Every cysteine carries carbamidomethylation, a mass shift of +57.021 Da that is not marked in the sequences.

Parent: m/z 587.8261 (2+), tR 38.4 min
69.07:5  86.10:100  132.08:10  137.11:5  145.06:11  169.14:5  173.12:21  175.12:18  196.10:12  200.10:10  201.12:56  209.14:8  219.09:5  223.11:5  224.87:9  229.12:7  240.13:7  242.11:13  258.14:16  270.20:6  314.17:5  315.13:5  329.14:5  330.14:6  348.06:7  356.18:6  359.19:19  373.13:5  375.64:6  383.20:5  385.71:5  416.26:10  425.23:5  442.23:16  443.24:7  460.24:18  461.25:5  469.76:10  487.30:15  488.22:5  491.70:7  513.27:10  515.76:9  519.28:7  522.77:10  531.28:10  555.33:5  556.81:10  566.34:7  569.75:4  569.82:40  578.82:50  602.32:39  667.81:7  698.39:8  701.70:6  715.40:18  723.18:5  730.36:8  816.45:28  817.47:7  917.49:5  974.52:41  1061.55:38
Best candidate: ISGTTIDAQLR
How sure: 0.99
Chemical formula: C49H87N15O18
Calculated mass: 1173.6354 Da
Share of listed intensity explained: 64%
Bond coverage: 9 of 10
Protein: Formate dehydrogenase, mitochondrial (L484_008428, W9SX88)
Residues: 338-348
Assigned peaks:
175.12  y1+
416.26  y3+
487.30  y4+
602.32  y5+
715.40  y6+
816.45  y7+
917.49  y8+
974.52  y9+
1061.55  y10+
531.28  y10++
201.12  b2+
258.14  b3+
359.19  b4+
460.24  b5+
698.39  y6-NH3+
522.77  y10-NH3++
240.13  b3-H2O+
442.23  b5-H2O+
173.12  a2+
578.82  prec-H2O++
200.10  int. AQ
229.12  int. ID
86.10  imm L/I

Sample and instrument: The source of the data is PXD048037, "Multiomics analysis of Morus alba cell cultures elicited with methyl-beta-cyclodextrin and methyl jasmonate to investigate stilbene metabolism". The biological material was derived from Morus alba. Protease for the digest: trypsin. Measured on 6550 iFunnel Q-TOF LC/MS (CID).